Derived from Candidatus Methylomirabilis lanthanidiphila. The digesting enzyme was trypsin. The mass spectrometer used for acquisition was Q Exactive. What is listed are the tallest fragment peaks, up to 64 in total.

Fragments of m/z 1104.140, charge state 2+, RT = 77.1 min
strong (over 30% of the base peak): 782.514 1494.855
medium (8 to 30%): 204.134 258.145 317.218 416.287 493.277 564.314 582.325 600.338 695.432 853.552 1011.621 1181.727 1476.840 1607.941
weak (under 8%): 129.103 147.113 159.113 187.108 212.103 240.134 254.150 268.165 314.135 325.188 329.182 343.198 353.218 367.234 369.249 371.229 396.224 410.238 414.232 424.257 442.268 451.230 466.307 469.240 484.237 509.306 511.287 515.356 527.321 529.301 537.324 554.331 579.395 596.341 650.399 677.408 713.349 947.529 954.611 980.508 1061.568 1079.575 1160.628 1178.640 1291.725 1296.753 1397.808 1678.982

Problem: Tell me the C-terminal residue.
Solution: K, lysine.

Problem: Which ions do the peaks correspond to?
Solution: y1 +K at 147.113 | y2 +G at 204.134 | y3 +I at 317.218 | y4 +V at 416.287 | y5 +V at 515.356 | y8 +PGL at 782.514 | y9 +A at 853.552 | y11 +GT at 1011.621 | y13 +GI at 1181.727 | y14 +D at 1296.753 | y15 +T at 1397.808 | y16 +P at 1494.855 | y17 +L at 1607.941 | y18 +A at 1678.982 | b2 +SV at 187.108 | b3 +A at 258.145 | b4 +L at 371.229 | b6 +GT at 529.301 | b7 +A at 600.338 | y1-H2O at 129.103 | y16-H2O at 1476.840 | b3-H2O at 240.134 | b4-H2O at 353.218 | b5-H2O at 410.238 | b6-H2O at 511.287 | b7-H2O at 582.325 | b13-H2O at 1178.640 | a2 at 159.113 | int. PGL at 268.165 | int. PTD at 314.135 | int. GIGT at 329.182 | int. ALGT at 343.198 | int. PGLV at 367.234 | int. GLVV at 369.249 | int. PTDGI at 484.237

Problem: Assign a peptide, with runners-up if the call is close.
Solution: SVALGTALPTDGIGTAPGLVVIGK [near certain, 99%]